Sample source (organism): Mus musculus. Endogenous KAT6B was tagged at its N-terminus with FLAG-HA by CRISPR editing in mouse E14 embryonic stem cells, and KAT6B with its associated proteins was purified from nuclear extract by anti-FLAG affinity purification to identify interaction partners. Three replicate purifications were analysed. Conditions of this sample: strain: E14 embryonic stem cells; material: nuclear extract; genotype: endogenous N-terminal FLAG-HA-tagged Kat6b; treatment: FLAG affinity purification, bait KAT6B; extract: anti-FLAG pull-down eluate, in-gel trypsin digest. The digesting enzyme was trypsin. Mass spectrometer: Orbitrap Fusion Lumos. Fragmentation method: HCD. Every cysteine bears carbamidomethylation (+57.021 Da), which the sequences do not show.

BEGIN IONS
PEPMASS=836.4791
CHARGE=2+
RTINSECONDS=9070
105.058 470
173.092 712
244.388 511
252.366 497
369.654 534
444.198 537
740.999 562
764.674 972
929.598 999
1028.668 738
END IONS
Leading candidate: TAAGDDLVASLVVSILK
Confidence in the match: low, 60%
Next best: n/a
Ion assignments:
mz,ion
173.09,b2
929.60,y9
1028.67,y10